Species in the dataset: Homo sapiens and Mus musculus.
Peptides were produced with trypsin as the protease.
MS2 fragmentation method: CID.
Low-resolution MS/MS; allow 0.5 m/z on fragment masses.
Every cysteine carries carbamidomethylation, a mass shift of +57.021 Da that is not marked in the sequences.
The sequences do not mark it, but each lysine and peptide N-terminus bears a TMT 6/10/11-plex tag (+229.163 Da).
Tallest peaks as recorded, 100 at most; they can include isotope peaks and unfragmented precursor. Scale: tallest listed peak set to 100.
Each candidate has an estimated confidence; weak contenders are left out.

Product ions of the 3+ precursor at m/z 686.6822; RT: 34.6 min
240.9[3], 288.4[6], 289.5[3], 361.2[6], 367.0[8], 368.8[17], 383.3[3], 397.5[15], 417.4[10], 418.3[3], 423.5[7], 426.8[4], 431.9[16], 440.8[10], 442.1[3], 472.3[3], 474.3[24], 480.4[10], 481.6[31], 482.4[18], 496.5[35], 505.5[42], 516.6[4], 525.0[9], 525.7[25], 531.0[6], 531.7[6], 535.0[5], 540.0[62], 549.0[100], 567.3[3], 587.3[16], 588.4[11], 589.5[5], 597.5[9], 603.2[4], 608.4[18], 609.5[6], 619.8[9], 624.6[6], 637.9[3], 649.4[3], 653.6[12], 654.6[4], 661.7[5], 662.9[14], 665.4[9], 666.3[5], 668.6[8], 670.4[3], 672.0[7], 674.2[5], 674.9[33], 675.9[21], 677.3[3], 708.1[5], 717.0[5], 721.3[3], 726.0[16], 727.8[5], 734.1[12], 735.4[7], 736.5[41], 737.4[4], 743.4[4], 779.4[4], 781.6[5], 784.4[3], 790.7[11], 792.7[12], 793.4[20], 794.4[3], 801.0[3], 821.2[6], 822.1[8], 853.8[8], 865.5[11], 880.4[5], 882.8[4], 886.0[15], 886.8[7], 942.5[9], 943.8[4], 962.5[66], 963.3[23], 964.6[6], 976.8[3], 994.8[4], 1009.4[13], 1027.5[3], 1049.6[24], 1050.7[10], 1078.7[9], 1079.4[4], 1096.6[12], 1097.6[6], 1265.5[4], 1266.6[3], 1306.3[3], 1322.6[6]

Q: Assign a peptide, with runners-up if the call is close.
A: HLQQGSESPMM[Oxidation]IGELR (95%)

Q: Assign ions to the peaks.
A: 417.4 y3, 474.3 y4, 587.3 y5, 865.5 y7, 962.5 y8, 481.6 y8 2+, 1049.6 y9, 525.7 y9 2+, 1322.6 y12, 726.0 y13 2+, 480.4 b2, 608.4 b3, 368.8 b4 2+, 397.5 b5 2+, 440.8 b6 2+, 1009.4 b7, 505.5 b7 2+, 1096.6 b8, 549.0 b8 2+, 597.5 b9 2+, 662.9 b10 2+, 792.7 b12 2+, 886.0 b14 2+, 942.5 b15 2+, 540.0 b8-H2O 2+, 736.5 b4 or b11 2+, 418.3 y3 M+1, 609.5 b3 M+1, 963.3 y8 M+1, 1050.7 y9 M+1, 1097.6 b8 M+1